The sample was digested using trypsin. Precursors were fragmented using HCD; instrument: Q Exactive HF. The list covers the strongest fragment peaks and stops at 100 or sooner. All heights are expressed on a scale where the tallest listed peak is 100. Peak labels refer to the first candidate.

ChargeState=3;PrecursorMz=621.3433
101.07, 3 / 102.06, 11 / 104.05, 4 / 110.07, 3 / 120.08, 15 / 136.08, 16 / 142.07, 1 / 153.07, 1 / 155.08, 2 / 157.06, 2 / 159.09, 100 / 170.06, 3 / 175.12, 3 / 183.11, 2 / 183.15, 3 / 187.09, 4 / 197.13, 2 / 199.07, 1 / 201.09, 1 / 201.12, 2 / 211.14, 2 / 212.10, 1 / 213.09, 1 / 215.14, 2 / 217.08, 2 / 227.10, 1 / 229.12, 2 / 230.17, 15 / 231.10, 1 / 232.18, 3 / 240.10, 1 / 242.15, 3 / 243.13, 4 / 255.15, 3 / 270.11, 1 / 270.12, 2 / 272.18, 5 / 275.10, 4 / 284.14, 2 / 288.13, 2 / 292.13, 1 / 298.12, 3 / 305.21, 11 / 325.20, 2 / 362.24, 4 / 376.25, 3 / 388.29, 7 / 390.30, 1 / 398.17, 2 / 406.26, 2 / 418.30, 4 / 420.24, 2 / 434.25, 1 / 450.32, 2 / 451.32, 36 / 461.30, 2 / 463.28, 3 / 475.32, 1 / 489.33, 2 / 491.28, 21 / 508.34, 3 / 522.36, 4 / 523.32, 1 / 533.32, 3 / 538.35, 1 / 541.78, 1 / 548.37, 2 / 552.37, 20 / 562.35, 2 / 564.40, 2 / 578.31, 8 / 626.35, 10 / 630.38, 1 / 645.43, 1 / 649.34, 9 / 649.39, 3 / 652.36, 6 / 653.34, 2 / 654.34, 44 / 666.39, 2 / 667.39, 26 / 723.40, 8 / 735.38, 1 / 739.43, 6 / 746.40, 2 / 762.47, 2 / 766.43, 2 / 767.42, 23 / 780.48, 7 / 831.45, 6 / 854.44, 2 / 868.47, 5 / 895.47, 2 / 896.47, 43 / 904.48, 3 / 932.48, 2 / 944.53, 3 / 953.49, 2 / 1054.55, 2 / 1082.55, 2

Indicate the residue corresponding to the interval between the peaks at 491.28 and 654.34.
They sit 163.06 apart, and that matches tyrosine (Y) (residue mass 163.06).

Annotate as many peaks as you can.
mz,ion
159.09,Imm-W
654.34,b3
896.47,b5
451.32,y1
667.39,y3
767.42,b4
491.28,b2
552.37,y2
136.08,Imm-Y
305.21,whole tag
102.06,Imm-E
626.35,a3
780.48,y4
739.43,a4
868.47,a5
362.24,b1
243.13,int. IE
463.28,a2
201.12,int. LD-CO
229.12,int. LD
762.47,y4-H2O
1082.55,b6
217.08,int. DT
215.14,int. IE-CO
1054.55,a6
325.20,y3-H2O++
199.07,int. DT-H2O

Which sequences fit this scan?
(tmtpro)-GEYIEWLDTK(tmtpro) - 99%

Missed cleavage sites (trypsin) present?
No missed sites.

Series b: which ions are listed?
b1, b2, b3, b4, b5 and b6.